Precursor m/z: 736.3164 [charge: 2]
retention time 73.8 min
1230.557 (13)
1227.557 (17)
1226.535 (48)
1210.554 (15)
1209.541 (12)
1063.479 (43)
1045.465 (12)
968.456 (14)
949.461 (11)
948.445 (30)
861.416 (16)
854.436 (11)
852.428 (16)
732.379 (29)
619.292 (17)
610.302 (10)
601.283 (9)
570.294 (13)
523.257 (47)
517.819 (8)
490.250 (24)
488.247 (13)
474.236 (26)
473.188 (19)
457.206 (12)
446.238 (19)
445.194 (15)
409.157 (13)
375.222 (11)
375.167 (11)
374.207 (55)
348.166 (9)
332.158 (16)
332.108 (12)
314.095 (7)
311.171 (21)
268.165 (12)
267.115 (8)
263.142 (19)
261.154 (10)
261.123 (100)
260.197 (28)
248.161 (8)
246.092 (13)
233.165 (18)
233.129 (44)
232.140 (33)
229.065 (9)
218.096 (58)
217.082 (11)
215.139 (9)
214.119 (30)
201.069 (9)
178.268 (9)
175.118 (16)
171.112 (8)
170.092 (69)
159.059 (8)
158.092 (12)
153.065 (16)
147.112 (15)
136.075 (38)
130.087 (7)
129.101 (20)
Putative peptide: NMYDSELEDDLK (0.99)
PTMs: none
Molecular formula: C61H94N14O26S
Calculated mass: 1470.6184 Da
Precursor error: -0.1 ppm
Cleavages seen: 10 of 11
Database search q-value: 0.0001
Measured neutral mass: 1470.618 Da
Residues whose order the peaks leave open: N1-M2
Fragment matches: 147.112 y1, 260.197 y2, 375.222 y3, 490.250 y4, 619.292 y5, 732.379 y6, 861.416 y7, 948.445 y8, 1063.479 y9, 1226.535 y10, 246.092 b2, 409.157 b3, 129.101 y1-H2O, 130.087 y1-NH3, 601.283 y5-H2O, 1045.465 y9-H2O, 229.065 b2-NH3, 218.096 a2, 314.095 DSE-H2O internal, 332.108 DSE internal, 445.194 DSEL internal, 473.188 LEDD internal, 136.075 immonium Y

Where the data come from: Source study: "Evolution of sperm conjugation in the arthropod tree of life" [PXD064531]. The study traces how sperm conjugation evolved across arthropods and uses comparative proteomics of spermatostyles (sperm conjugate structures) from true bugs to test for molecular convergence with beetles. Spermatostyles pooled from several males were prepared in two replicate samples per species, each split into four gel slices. Proteins were cut into peptides with trypsin. The experiment used Orbitrap Fusion Lumos as its mass spectrometer.